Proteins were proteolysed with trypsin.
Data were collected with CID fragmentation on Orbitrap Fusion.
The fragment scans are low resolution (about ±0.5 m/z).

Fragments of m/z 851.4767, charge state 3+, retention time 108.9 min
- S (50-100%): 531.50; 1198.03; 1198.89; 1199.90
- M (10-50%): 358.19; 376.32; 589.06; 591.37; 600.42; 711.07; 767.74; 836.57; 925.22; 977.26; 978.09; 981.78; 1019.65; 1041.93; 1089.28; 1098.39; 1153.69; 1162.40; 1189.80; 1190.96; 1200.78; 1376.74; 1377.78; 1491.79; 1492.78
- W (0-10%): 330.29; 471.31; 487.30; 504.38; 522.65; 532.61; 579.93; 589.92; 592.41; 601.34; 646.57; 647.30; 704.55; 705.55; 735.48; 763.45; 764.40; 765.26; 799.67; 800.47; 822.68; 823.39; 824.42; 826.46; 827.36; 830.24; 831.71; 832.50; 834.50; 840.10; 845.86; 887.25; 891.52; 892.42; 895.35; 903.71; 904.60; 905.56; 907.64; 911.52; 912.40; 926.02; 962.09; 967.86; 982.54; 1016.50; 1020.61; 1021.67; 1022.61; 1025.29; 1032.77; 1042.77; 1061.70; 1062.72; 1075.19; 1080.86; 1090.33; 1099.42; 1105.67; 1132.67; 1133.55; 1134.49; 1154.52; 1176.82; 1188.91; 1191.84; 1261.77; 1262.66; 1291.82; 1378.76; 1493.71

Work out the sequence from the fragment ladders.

A neutral mass of 2551.408 Da follows from the precursor at m/z 851.4767 with charge 3+.

From a start of water plus a proton (19.018), the y ions read from the C-terminal end:
y1 376.32: +357.30 = K(+229.16)
y2 504.38: +128.06 = Q
y3 591.37: +86.99 = S
y4 704.55: +113.18 = L/I
y5 1061.70: +357.15 = K(+229.16)
y6 1176.82: +115.12 = D
y7 1291.82: +115.00 = D
From the last y ion up to MH+: 1260.60 = an unread stretch

b series, read from the N-terminus, starting from a proton (1.007):
b1 358.19: +357.18 = Q with the terminal +229.16
b2 471.31: +113.12 = L/I
b3 600.42: +129.11 = E
b4 763.45: +163.03 = Y
b5 891.52: +128.07 = Q
b6 1019.65: +128.13 = Q
b7 1132.67: +113.02 = L/I
b8 1261.77: +129.10 = E
b9 1376.74: +114.97 = D
b10 1491.79: +115.05 = D

[TMT6plex]-QLEYQQLEDDK[TMT6plex]LSQK[TMT6plex] is the matched peptide, and its calculated mass is 2551.410 Da. Caveat: nothing in these steps tells L from I.

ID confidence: 0.99
Annotated peaks: 330.29 a1, 358.19 b1, 376.32 y1, 471.31 b2, 504.38 y2, 531.50 y5²⁺, 589.06 y6²⁺, 591.37 y3, 592.41 y3 M+1, 600.42 b3, 601.34 b3 M+1, 646.57 y7²⁺, 704.55 y4, 705.55 y4 M+1, 711.07 y8²⁺, 735.48 a4, 763.45 b4, 767.74 y9²⁺, 831.71 y10²⁺, 891.52 b5, 892.42 b5 M+1, 925.22 b11²⁺, 977.26 y12²⁺, 981.78 b12²⁺, 1019.65 b6, 1020.61 b6 M+1, 1025.29 b13²⁺, 1041.93 y13²⁺, 1061.70 y5, 1062.72 y5 M+1, 1089.28 b14²⁺ or y14-H2O²⁺, 1098.39 y14²⁺, 1132.67 b7, 1133.55 b7 M+1, 1176.82 y6, 1261.77 b8, 1262.66 b8 M+1, 1291.82 y7, 1376.74 b9, 1377.78 b9 M+1, 1491.79 b10, 1492.78 b10 M+1